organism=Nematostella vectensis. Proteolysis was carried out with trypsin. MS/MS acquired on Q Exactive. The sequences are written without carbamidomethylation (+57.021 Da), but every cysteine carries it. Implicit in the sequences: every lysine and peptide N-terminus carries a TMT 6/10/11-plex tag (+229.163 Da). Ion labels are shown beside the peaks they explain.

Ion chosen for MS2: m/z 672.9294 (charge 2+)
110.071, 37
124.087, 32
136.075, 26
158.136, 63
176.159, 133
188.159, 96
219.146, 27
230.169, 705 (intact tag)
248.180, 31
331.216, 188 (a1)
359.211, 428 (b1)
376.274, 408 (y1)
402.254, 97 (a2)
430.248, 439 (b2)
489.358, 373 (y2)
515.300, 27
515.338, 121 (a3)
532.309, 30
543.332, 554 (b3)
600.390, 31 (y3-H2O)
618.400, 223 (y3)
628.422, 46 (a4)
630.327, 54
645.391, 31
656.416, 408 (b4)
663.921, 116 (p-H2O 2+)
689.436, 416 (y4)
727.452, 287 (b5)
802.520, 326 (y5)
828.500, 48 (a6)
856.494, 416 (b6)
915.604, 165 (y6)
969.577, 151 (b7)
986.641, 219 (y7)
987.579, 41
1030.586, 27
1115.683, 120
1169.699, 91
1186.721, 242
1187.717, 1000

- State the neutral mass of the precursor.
  1343.844 Da, from (m/z − 1.00728) × 2.

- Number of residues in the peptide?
  It contains 8 residues.

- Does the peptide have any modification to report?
  No, none.

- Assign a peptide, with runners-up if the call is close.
  1. EALLAELK (very strong)

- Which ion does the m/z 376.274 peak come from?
  The ion at m/z 376.274 is y1, corresponding to the last residue (K), charge 1+.

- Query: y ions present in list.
  y1, y2, y3, y4, y5, y6 and y7.

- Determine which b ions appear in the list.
  b1, b2, b3, b4, b5, b6 and b7.